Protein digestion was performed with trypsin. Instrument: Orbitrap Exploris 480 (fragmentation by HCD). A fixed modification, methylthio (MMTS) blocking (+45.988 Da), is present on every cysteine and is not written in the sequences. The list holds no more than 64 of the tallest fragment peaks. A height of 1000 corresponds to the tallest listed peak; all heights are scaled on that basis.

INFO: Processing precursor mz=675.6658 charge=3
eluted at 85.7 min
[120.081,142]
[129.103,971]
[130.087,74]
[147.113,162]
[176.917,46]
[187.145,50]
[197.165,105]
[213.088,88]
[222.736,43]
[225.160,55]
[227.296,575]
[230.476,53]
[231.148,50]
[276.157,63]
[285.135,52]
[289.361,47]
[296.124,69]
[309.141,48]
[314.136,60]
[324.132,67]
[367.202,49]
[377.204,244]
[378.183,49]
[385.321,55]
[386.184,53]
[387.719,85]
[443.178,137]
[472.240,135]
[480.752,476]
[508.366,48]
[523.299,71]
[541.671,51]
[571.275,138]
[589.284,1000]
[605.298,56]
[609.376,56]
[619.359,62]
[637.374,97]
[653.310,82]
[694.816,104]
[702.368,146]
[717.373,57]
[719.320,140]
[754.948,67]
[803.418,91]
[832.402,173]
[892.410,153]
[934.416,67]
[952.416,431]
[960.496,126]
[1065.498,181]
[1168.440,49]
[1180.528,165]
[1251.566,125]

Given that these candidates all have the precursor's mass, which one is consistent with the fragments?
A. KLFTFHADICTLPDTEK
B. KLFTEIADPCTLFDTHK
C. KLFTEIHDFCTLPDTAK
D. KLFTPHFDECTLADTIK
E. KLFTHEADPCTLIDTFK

Best fit: A
Matched ions (b and y): 16 for A, 2 for B, 2 for C, 2 for D and 2 for E.

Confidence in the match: 99%
Labelled peaks: 589.284 -> y5+, 129.103 -> y1-H2O+, 480.752 -> b8++, 952.416 -> y8+, 377.204 -> y3+, 1065.498 -> y9+, 1180.528 -> y10+, 147.113 -> y1+, 892.410 -> y15++, 702.368 -> y6+, 120.081 -> Imm-F, 571.275 -> y5-H2O+, 443.178 -> internal PDTE, 472.240 -> b8-NH3++, 960.496 -> b8+, 1251.566 -> y11+, 694.816 -> y12++, 637.374 -> b5+, 803.418 -> y7+, 213.088 -> internal PD, 387.719 -> b6++, 653.310 -> b11-H2O++, 130.087 -> y1-NH3+, 296.124 -> internal PDT-H2O, 324.132 -> internal HAD, 276.157 -> y2+, 619.359 -> b5-H2O+, 314.136 -> internal PDT, 609.376 -> a5+, 225.160 -> b2-NH3+, 386.184 -> internal TFH, 285.135 -> internal FH